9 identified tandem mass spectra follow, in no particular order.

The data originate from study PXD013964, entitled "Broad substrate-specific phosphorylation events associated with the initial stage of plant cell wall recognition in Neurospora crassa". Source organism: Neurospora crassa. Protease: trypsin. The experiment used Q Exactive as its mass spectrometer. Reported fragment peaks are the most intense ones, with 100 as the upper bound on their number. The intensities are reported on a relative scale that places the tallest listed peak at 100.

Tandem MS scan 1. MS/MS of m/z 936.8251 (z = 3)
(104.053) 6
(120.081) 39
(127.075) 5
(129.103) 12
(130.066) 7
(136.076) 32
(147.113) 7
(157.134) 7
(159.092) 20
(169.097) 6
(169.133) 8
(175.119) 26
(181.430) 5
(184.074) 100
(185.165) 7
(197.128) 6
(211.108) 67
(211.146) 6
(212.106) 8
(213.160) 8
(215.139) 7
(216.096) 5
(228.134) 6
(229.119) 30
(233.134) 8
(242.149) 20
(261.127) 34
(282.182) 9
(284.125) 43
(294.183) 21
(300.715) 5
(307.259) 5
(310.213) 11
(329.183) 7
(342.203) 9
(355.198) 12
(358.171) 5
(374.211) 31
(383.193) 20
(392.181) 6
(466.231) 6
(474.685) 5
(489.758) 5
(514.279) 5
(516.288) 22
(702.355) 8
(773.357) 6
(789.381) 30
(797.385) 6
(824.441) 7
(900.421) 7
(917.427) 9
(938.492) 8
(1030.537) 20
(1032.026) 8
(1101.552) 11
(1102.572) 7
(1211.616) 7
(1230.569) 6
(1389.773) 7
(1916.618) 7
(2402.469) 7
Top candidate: (ac)-SVLPADVTAELSQLLQALQSADNNIR
Probability correct: 0.90
Matched peaks: 175.119 [y1]; 211.108 [b2-H2O]; 229.119 [b2]; 282.182 [int(LPA)]; 284.125 [int(PAD)]; 310.213 [int(VLP)]; 329.183 [int(LSQ)]; 342.203 [b3]; 383.193 [int(PADV)]; 516.288 [y4]; 702.355 [y6]; 789.381 [y7]; 900.421 [y8-NH3]; 917.427 [y8]; 1030.537 [y9]; 1101.552 [y10]; 1211.616 [y11-H2O]

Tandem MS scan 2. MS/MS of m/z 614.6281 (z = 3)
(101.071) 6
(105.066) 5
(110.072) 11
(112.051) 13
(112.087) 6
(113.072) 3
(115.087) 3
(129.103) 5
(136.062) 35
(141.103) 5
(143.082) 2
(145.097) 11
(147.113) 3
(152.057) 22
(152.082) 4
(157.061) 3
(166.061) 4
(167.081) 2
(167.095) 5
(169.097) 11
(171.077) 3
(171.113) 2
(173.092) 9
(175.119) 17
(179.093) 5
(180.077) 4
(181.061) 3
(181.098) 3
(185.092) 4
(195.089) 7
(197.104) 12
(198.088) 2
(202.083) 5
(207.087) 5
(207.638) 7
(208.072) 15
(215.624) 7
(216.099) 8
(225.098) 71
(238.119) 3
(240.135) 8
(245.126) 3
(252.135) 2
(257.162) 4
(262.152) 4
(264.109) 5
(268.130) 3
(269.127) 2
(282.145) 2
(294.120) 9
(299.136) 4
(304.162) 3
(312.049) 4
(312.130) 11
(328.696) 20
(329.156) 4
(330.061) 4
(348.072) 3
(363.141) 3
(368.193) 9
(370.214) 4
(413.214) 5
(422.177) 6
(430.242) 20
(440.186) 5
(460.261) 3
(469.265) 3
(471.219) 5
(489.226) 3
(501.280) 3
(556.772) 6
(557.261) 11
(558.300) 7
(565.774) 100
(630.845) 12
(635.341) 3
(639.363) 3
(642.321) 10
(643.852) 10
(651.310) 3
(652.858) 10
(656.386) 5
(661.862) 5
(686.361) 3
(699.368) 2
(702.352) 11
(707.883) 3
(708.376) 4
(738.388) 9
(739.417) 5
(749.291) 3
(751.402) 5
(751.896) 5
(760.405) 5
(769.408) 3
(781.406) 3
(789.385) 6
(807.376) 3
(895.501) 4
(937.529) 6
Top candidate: SHSQPAAQPTT(ph)PVRER
Probability correct: 0.98
Matched peaks: 101.071 [imm(Q)]; 110.072 [imm(H)]; 112.087 [imm(R-NH3)]; 175.119 [y1]; 197.104 [a2]; 207.087 [b2-H2O]; 225.098 [b2]; 240.135 [int(PAA)]; 269.127 [b5++]; 294.120 [b3-H2O]; 304.162 [y2]; 312.130 [b3]; 328.696 [y5++]; 368.193 [int(QPAA)]; 370.214 [y6-H3PO4++]; 422.177 [b4-H2O]; 440.186 [b4]; 460.261 [y3]; 469.265 [y8-H3PO4++]; 639.363 [y5-NH3]; 652.858 [y12-H3PO4++]; 656.386 [y5]; 739.417 [y6-H3PO4]; 760.405 [y14-H3PO4++]; 807.376 [b8]; 937.529 [y8-H3PO4]

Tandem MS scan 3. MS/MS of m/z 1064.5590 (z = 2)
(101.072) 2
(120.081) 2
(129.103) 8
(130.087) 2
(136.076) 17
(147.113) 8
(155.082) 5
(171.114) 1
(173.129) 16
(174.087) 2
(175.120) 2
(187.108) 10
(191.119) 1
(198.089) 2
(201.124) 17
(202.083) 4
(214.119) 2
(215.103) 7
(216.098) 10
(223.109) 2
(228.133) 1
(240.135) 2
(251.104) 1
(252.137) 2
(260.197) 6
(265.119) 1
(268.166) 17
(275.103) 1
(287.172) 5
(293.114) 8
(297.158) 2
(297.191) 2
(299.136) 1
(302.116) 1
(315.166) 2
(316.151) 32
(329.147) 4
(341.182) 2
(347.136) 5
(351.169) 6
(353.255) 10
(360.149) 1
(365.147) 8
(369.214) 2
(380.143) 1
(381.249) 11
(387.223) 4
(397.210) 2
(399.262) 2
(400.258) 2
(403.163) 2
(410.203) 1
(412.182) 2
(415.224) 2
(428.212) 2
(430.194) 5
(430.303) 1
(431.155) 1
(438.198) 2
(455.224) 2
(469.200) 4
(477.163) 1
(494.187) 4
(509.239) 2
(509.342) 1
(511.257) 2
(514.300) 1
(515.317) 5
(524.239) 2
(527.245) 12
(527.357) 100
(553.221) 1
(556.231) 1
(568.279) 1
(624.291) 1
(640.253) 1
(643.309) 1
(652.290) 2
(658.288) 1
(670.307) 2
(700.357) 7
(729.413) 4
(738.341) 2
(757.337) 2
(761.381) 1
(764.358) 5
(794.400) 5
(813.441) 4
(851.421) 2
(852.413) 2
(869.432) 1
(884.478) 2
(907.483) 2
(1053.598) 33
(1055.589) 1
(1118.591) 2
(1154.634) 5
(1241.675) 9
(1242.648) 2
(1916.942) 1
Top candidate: TVDVNTGSLSTPGGISDPGLIK
Probability correct: 0.99
Matched peaks: 129.103 [y1-H2O]; 130.087 [y1-NH3]; 147.113 [y1]; 155.082 [int(PG)]; 171.114 [int(GI)]; 173.129 [a2]; 187.108 [int(VD-CO)]; 198.089 [int(NT-H2O)]; 201.124 [b2]; 214.119 [int(VN)]; 215.103 [int(VD)]; 216.098 [int(NT)]; 228.133 [int(GGI)]; 260.197 [y2]; 268.166 [int(PGL)]; 297.158 [int(VNT-H2O)]; 315.166 [int(VNT)]; 316.151 [b3]; 329.147 [int(DVN)]; 360.149 [int(NTGS)]; 381.249 [int(PGLI)]; 387.223 [a4]; 397.210 [b4-H2O]; 415.224 [b4]; 428.212 [int(VDVN)]; 430.194 [int(DVNT)]; 430.303 [y4]; 511.257 [b5-H2O]; 527.245 [int(PGGISD)]; 527.357 [y5]; 670.307 [b7-NH3]; 729.413 [y7]; 757.337 [b8-NH3]; 869.432 [b9-H2O]; 1053.598 [y11]; 1154.634 [y12]; 1241.675 [y13]

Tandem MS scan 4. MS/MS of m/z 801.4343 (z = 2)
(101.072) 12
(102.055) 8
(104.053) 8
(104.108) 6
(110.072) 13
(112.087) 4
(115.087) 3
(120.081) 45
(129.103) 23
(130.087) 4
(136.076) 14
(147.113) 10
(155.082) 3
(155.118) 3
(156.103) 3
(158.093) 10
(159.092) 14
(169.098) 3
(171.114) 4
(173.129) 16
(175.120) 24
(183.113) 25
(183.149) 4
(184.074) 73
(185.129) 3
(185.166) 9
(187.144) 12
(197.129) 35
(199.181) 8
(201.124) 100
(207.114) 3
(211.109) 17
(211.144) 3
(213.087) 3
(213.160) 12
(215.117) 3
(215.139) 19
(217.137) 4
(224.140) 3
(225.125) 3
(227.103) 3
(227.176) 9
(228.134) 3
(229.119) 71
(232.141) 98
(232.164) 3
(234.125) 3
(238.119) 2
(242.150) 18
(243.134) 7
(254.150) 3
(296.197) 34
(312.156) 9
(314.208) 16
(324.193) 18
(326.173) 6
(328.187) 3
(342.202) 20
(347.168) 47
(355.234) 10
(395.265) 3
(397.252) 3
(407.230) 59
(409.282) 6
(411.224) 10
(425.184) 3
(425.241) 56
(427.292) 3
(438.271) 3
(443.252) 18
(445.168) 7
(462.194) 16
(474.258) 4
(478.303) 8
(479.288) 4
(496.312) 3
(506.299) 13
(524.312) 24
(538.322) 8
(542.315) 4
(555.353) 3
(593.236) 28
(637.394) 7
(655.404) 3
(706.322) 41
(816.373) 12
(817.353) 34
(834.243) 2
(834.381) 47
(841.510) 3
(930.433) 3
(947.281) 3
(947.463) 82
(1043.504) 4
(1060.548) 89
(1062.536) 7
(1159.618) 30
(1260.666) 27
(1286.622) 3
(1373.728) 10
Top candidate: EVLTVLLQLMDDGR
Probability correct: 0.99
Matched peaks: 101.072 [imm(Q)]; 102.055 [a1]; 104.053 [imm(M)]; 112.087 [imm(R-NH3)]; 158.093 [y1-NH3]; 175.120 [y1]; 185.166 [int(VL-CO)]; 187.144 [int(LT-CO)]; 197.129 [int(LT-H2O)]; 199.181 [int(LL-CO)]; 201.124 [a2]; 211.109 [b2-H2O]; 213.160 [int(VL)]; 215.117 [y2-NH3]; 215.139 [int(LT)]; 227.176 [int(LL)]; 229.119 [b2]; 232.141 [y2]; 242.150 [int(LQ)]; 314.208 [a3]; 324.193 [b3-H2O]; 342.202 [b3]; 347.168 [y3]; 355.234 [int(LLQ)]; 425.241 [b4-H2O]; 427.292 [int(LTVL)]; 443.252 [b4]; 445.168 [y4-NH3]; 462.194 [y4]; 524.312 [b5-H2O]; 542.315 [b5]; 593.236 [y5]; 637.394 [b6-H2O]; 655.404 [b6]; 706.322 [y6]; 816.373 [y7-H2O]; 817.353 [y7-NH3]; 834.381 [y7]; 930.433 [y8-NH3]; 947.463 [y8]; 1060.548 [y9]; 1159.618 [y10]; 1260.666 [y11]

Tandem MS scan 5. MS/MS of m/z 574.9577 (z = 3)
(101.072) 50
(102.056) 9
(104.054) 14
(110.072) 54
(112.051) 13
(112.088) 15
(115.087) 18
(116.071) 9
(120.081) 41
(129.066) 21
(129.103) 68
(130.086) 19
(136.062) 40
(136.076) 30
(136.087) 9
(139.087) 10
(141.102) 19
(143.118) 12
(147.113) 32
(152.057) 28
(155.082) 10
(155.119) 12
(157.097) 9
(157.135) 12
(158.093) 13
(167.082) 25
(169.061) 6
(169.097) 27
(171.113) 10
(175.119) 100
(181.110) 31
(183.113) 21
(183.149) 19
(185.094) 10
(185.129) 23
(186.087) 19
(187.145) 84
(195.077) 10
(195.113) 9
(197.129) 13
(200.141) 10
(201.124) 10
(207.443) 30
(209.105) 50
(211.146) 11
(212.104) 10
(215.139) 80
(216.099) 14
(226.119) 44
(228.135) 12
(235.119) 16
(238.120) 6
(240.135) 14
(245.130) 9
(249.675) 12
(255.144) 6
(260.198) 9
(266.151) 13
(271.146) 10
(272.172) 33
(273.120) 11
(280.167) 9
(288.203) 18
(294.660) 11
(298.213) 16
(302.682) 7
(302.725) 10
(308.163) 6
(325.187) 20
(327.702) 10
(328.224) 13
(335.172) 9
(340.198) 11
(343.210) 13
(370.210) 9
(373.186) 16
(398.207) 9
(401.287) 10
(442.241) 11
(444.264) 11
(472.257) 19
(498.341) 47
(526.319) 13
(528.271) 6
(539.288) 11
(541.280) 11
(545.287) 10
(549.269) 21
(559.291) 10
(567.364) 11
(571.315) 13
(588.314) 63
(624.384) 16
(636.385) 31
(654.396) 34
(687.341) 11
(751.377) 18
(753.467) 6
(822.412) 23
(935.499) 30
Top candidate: FPQVSQGQVSS(ph)PIIR
Probability correct: 0.85
Other candidates: FPQVSQGQVS(ph)SPIIR (0.10)
These differ only in where the modification sits.
Matched peaks (best match): 101.072 [imm(Q)]; 112.088 [imm(R-NH3)]; 120.081 [imm(F)]; 158.093 [y1-NH3]; 175.119 [y1]; 245.130 [b2]; 249.675 [y4++]; 288.203 [y2]; 327.702 [y6-H3PO4++]; 373.186 [b3]; 401.287 [y3]; 444.264 [a4]; 472.257 [b4]; 498.341 [y4]; 541.280 [b5-H2O]; 559.291 [b5]; 567.364 [y5-H3PO4]; 654.396 [y6-H3PO4]; 687.341 [b6]; 753.467 [y7-H3PO4]

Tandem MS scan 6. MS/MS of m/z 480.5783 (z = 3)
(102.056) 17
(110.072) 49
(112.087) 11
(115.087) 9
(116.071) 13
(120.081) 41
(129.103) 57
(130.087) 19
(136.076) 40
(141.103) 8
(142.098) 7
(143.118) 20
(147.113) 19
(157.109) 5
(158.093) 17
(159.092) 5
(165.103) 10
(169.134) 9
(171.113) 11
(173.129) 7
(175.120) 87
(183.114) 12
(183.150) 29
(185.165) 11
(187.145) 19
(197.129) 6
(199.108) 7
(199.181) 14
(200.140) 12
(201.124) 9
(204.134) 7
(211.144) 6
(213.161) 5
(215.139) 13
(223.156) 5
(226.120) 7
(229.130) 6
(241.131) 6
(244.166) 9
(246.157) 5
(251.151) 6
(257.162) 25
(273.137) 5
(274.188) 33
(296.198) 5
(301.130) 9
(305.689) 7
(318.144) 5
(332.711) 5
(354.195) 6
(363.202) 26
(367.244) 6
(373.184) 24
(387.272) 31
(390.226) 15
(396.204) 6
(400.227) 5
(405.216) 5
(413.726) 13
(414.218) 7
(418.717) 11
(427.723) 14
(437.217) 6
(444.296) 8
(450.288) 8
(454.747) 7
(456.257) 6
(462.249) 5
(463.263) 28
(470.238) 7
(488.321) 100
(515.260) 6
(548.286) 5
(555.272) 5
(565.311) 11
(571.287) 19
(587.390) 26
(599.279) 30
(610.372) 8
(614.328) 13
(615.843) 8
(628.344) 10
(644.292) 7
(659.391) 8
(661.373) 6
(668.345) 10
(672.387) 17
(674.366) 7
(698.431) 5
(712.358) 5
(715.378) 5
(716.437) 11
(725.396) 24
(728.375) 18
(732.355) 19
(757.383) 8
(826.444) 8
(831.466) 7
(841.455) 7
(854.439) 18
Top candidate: TRDPELYDRFK
Probability correct: 0.99
Matched peaks: 102.056 [imm(E)]; 112.087 [imm(R-NH3)]; 120.081 [imm(F)]; 129.103 [y1-H2O]; 130.087 [y1-NH3]; 136.076 [imm(Y)]; 147.113 [y1]; 241.131 [b2-NH3]; 373.184 [b3]; 450.288 [y3]; 470.238 [b4]; 548.286 [y4-NH3]; 565.311 [y4]; 571.287 [a5]; 599.279 [b5]; 712.358 [b6]; 728.375 [y5]; 841.455 [y6]

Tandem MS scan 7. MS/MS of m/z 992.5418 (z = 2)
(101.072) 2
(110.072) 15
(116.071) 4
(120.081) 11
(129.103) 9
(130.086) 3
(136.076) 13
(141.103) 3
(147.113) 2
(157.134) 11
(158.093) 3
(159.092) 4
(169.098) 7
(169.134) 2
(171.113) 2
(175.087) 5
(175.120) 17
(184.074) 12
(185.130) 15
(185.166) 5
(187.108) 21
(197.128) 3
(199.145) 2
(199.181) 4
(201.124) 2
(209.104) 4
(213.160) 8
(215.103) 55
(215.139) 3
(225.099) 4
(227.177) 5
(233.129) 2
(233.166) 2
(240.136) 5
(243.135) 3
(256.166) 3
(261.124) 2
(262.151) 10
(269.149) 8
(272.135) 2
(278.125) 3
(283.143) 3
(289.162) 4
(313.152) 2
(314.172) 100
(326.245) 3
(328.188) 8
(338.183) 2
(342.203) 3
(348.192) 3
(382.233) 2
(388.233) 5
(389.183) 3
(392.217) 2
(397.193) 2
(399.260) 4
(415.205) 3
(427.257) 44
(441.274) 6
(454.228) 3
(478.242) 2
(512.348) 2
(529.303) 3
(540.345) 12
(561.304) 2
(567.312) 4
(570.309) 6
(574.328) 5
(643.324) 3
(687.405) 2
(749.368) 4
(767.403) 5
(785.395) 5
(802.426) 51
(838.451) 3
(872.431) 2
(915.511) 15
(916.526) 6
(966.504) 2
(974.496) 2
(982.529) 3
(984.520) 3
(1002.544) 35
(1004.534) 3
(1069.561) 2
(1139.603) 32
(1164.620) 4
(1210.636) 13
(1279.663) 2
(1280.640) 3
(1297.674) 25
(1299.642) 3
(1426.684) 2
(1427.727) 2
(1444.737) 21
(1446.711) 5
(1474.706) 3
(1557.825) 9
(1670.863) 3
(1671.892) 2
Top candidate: DVVLLFSAHSLPMSVVNR
Probability correct: 0.99
Matched peaks: 110.072 [imm(H)]; 120.081 [imm(F)]; 158.093 [y1-NH3]; 175.120 [y1]; 185.166 [int(VL-CO)]; 187.108 [a2]; 199.145 [int(VV)]; 199.181 [int(LL-CO)]; 201.124 [int(SL)]; 209.104 [int(AH)]; 213.160 [int(VL)]; 215.103 [b2]; 225.099 [int(HS)]; 227.177 [int(LL)]; 272.135 [y2-NH3]; 289.162 [y2]; 314.172 [b3]; 326.245 [int(VLL)]; 338.183 [int(HSL)]; 348.192 [int(LFS)]; 388.233 [y3]; 399.260 [a4]; 415.205 [int(PMSV)]; 427.257 [b4]; 512.348 [a5]; 540.345 [b5]; 561.304 [y10-H2O++]; 570.309 [y10++]; 574.328 [y5]; 687.405 [b6]; 785.395 [y7-NH3]; 802.426 [y7]; 915.511 [y8]; 982.529 [b9]; 984.520 [y9-H2O]; 1002.544 [y9]; 1069.561 [b10]; 1139.603 [y10]; 1210.636 [y11]; 1279.663 [y12-H2O]; 1280.640 [y12-NH3]; 1297.674 [y12]; 1427.727 [y13-NH3]; 1444.737 [y13]; 1557.825 [y14]

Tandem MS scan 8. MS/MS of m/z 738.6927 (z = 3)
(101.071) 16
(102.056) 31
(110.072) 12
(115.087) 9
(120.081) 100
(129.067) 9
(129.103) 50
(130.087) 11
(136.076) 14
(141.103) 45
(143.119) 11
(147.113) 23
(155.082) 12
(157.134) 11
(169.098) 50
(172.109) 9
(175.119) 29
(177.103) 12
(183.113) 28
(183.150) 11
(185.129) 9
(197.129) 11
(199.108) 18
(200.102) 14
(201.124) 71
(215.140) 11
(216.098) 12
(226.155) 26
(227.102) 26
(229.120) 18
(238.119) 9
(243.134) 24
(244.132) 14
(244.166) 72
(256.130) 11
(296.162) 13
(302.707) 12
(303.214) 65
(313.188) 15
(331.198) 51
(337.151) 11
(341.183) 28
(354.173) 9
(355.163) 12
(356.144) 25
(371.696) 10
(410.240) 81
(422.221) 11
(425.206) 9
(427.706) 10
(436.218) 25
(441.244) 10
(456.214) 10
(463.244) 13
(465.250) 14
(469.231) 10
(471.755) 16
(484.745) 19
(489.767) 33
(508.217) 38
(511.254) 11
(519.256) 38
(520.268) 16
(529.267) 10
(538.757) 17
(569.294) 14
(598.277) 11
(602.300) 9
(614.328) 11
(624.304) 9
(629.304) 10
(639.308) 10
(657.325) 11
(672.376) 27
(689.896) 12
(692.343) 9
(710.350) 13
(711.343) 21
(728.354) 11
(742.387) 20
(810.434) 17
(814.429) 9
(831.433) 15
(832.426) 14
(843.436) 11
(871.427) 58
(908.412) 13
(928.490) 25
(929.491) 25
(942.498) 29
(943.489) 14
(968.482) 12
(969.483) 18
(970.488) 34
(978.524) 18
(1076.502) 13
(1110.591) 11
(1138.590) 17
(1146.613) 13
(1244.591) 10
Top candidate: KRAEEQEVPAPASEAIPS(ph)PK
Probability correct: 0.90
Matched peaks: 101.071 [imm(Q)]; 102.056 [imm(E)]; 129.103 [y1-H2O]; 130.087 [y1-NH3]; 147.113 [y1]; 226.155 [y2-H2O]; 238.119 [int(PAS-H2O)]; 244.166 [y2]; 256.130 [int(PAS)]; 313.188 [y3-H3PO4]; 371.696 [b6++]; 410.240 [y4-H3PO4]; 427.706 [b7-NH3++]; 436.218 [b7++]; 441.244 [y9-H3PO4++]; 489.767 [y10-H3PO4++]; 508.217 [y4]; 538.757 [y10++]; 569.294 [int(PASEAI)]; 614.328 [b5]; 692.343 [y6]; 742.387 [b6]; 810.434 [y8-H3PO4]; 843.436 [a7]; 871.427 [b7]; 908.412 [y8]; 942.498 [a8]; 970.488 [b8]; 978.524 [y10-H3PO4]; 1076.502 [y10]; 1110.591 [a10]; 1138.590 [b10]; 1146.613 [y12-H3PO4]; 1244.591 [y12]

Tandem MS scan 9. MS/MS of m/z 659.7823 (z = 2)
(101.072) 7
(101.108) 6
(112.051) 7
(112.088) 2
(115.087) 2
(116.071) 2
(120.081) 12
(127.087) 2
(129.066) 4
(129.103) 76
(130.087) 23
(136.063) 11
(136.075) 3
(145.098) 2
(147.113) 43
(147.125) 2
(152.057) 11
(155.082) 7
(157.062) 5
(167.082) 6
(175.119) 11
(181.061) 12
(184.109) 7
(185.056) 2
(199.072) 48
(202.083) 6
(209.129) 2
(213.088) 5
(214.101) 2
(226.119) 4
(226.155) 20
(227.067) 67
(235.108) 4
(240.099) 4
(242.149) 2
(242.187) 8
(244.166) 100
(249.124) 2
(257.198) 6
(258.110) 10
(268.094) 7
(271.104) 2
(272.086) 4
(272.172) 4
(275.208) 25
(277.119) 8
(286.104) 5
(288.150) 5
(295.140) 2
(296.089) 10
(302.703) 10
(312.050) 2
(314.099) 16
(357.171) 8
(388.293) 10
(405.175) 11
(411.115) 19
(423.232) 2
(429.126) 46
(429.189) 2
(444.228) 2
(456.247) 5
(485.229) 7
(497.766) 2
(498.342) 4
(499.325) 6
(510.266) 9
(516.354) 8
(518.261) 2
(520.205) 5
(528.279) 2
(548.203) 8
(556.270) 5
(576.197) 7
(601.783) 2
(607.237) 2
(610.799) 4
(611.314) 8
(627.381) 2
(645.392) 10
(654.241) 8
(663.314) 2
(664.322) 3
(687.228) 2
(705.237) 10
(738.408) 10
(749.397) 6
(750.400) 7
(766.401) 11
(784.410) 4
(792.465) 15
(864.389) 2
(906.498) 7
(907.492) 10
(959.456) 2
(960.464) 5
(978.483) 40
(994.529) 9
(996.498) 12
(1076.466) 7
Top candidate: (ac)-S(ph)DSDFEQIKK
Probability correct: 0.98
Matched peaks: 101.072 [imm(Q)]; 101.108 [imm(K)]; 120.081 [imm(F)]; 129.103 [y1-H2O]; 130.087 [y1-NH3]; 147.113 [y1]; 227.067 [b2-H3PO4]; 257.198 [y2-H2O]; 275.208 [y2]; 314.099 [b3-H3PO4]; 388.293 [y3]; 429.126 [b4-H3PO4]; 497.766 [y8++]; 498.342 [y4-H2O]; 499.325 [y4-NH3]; 516.354 [y4]; 518.261 [int(FEQI)]; 520.205 [int(DFEQ)]; 576.197 [b5-H3PO4]; 610.799 [precursor-H3PO4++]; 627.381 [y5-H2O]; 645.392 [y5]; 705.237 [b6-H3PO4]; 792.465 [y6]; 907.492 [y7]; 994.529 [y8]